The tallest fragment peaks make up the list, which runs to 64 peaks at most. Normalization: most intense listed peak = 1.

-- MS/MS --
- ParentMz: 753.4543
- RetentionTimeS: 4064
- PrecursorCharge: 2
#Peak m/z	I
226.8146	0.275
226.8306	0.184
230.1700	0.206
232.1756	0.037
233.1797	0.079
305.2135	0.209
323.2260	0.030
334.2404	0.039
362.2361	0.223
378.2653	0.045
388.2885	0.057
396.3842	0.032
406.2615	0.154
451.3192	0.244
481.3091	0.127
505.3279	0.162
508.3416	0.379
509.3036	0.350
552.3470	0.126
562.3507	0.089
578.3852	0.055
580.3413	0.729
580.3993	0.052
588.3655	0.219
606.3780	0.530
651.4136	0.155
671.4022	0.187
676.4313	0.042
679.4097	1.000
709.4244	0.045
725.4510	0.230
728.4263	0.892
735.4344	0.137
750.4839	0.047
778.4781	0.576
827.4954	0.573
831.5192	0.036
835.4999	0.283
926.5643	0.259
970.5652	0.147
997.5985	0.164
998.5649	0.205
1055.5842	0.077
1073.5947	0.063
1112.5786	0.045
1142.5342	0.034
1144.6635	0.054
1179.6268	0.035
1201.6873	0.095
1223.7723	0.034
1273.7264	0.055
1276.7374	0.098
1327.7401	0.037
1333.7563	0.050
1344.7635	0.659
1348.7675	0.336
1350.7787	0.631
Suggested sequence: (tmtpro)-GFAVVGYGK(tmtpro)
Estimated confidence: confident, 99%
Modified residues: a TMTpro tag on the N-terminus and a TMTpro tag on K9
Theoretical neutral mass: 1504.8899 Da
Error: +2.8 ppm
Intensity explained: 59%
Bond coverage: 8 of 8
Neutral mass: 1504.894 Da
Annotated peaks: 305.21 [whole tag], 334.24 [a(1)+], 362.24 [b(1)+], 451.32 [y(1)+], 481.31 [a(2)+], 508.34 [y(2)+], 509.30 [b(2)+], 552.35 [a(3)+], 580.34 [b(3)+], 651.41 [a(4)+], 671.40 [y(3)+], 679.41 [b(4)+], 728.43 [y(4)+], 750.48 [a(5)+], 778.48 [b(5)+], 827.50 [y(5)+], 835.50 [b(6)+], 926.56 [y(6)+], 970.57 [a(7)+], 997.60 [y(7)+], 998.56 [b(7)+], 1055.58 [b(8)+], 1144.66 [y(8)+]

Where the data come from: The proteins were cleaved with trypsin. MS instrument: Orbitrap Fusion Lumos.